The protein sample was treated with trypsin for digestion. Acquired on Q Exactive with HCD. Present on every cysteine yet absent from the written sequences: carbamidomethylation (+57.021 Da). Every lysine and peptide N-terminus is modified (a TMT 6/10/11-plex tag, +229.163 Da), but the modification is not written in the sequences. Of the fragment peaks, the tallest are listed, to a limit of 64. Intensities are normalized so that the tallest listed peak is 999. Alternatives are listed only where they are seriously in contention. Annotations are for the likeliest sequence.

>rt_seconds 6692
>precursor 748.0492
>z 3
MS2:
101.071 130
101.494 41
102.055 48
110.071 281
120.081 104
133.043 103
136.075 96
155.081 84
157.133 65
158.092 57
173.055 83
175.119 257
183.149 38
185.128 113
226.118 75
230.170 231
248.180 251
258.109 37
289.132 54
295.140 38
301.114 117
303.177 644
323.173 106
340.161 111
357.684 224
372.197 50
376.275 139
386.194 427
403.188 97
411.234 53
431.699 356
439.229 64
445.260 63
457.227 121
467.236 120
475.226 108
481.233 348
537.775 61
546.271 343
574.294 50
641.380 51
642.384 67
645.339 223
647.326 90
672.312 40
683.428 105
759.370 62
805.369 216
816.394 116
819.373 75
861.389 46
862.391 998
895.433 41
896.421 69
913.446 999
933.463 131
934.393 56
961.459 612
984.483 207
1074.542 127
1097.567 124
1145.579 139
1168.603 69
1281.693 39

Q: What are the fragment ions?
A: [(175.119, "y1"), (303.177, "y3"), (475.226, "y5"), (574.294, "y6"), (759.370, "y8"), (816.394, "y9"), (913.446, "y10"), (457.227, "y10^2"), (984.483, "y11"), (1097.567, "y12"), (1168.603, "y13"), (1281.693, "y14"), (546.271, "b4"), (645.339, "b5"), (805.369, "b6"), (862.391, "b7"), (961.459, "b8"), (1074.542, "b9"), (1145.579, "b10"), (158.092, "y1-NH3"), (895.433, "y10-H2O"), (896.421, "y10-NH3"), (933.463, "a8"), (155.081, "PG internal"), (157.133, "LA-CO internal"), (173.055, "GD internal"), (185.128, "LA internal"), (226.118, "APG internal"), (301.114, "GDGA internal"), (340.161, "PGAN internal"), (439.229, "PGANV internal"), (133.043, "immonium C(cam)"), (230.170, "whole tag")]

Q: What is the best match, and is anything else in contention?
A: GSGDVCGVLALAPGANVGDGAR - 0.99